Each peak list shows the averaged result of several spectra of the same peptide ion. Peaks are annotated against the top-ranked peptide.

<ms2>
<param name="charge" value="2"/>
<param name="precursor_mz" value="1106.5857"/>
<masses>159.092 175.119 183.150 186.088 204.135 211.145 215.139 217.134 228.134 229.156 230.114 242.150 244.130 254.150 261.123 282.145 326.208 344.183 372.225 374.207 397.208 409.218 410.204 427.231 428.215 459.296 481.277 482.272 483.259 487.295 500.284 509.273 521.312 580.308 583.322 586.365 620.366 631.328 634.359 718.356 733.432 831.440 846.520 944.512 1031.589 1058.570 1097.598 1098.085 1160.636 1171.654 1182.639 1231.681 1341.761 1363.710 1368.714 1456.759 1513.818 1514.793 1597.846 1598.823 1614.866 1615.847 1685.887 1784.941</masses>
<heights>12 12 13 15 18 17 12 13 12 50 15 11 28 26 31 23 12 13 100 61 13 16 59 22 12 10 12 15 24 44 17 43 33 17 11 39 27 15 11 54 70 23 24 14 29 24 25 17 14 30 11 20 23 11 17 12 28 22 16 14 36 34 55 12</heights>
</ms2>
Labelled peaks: {"y4": 372.225, "b4-H2O": 410.204, "y17": 1685.887, "y7": 718.356, "b5-H2O": 509.273, "y16": 1614.866, "y16 13C": 1615.847, "y11": 1171.654, "y15": 1513.818, "y5-NH3": 483.259, "y10": 1058.570, "b3-H2O": 282.145, "y8": 831.440, "y13": 1341.761, "y2": 204.135, "y5": 500.284, "b6-H2O": 580.308, "parent-NH3^2": 1098.085, "internal ATG": 230.114, "y6": 631.328, "internal QV": 228.134, "b4": 428.215, "internal IQ": 242.150, "y12-NH3^2": 634.359}
ID: Q[Deamidated]GIQVATGDGILNLLSMQPAGK
Probability correct: 95%
Competing matches: QGIQ[Deamidated]VATGDGILNLLSMQPAGK 5%
Chemical formula: C95H162N26O32S; Explained intensity: 45%; Backbone bonds with an ion: 13 of 21; Residues the ladder does not order: Q1-Q4, G8-D9, G10-I11, N13-L14, P19-A20, G21-K22

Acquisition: The sample was sourced from Escherichia coli. Tandem mass spectra were obtained by HCD.